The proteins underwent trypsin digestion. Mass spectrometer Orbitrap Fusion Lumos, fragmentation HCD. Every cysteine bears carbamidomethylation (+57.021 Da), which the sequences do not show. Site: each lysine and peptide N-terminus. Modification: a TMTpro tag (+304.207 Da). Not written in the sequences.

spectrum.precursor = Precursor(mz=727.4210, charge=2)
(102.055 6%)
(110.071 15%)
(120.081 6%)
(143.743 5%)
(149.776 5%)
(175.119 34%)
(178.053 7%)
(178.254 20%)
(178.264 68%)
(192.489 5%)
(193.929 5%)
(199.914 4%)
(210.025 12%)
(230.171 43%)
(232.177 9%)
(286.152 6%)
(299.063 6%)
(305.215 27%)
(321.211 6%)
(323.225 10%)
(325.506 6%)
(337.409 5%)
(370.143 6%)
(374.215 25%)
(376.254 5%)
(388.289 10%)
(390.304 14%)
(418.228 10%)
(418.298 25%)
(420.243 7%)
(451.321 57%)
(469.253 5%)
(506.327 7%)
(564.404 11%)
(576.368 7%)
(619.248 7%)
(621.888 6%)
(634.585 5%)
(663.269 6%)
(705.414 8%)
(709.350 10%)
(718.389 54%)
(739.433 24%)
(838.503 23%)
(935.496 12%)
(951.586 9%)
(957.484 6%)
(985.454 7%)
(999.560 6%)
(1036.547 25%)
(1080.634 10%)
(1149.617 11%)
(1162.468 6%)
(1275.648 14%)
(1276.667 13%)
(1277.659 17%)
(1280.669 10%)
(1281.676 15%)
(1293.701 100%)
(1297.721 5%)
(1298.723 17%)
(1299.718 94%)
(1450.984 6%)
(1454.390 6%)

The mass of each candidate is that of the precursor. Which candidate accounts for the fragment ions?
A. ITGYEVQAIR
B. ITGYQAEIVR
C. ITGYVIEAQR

Answer: C, ITGYVIEAQR. The b and y ions that match come to 6 for A, 6 for B and 10 for C.

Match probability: 99%
Marked peaks: y1+ = 175.119, whole tag = 305.215, y9+ = 1036.547, b1+ = 418.298, y3+ = 374.215, b4+ = 739.433, b5+ = 838.503, a1+ = 390.304, y8+ = 935.496, b7+ = 1080.634, b6+ = 951.586, b3+ = 576.368, y2-NH3+ = 286.152, immonium E = 102.055